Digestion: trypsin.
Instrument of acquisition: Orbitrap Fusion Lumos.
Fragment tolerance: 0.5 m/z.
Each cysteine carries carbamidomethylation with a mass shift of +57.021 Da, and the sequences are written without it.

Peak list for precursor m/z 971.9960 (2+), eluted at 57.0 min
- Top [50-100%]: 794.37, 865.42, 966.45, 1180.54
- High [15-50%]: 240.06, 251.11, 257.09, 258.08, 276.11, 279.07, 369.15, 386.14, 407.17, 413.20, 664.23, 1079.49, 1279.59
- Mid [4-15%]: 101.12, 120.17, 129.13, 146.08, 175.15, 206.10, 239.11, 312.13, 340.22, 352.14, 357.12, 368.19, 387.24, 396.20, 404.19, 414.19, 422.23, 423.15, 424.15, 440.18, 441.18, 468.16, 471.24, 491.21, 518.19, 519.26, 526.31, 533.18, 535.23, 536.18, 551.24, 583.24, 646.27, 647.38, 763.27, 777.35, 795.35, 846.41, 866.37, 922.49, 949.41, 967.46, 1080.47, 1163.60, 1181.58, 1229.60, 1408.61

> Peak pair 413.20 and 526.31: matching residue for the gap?
The separation is 113.11, consistent with leucine or isoleucine (L/I) at residue mass 113.08.

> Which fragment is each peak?
966.45	y9
794.37	y7
1180.54	y11
865.42	y8
1079.49	y10
407.17	b3
251.11	a2
1279.59	y12
276.11	y2
664.23	b5
279.07	b2
413.20	y3
535.23	b4
175.15	y1
795.35	y7+i
1181.58	y11+i
967.46	y9+i
777.35	y7-17
1408.61	y13
396.20	y3-17
120.17	imm(F)
763.27	b6
646.27	b5-18
583.24	y5
1163.60	y11-17
846.41	b7-18
1080.47	y10+i
1229.60	b11-17
866.37	y8+i
414.19	y3+i
536.18	b4+i
518.19	b4-17
526.31	y4

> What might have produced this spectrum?
MFQQEVTITAPNGLHTR, probability 0.99

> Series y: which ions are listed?
y1, y2, y3, y4, y5, y7, y8, y9, y10, y11, y12 and y13.

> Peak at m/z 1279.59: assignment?
The peak at m/z 1279.59 is y12: the last 12 residues (VTITAPNGLHTR), charge 1+.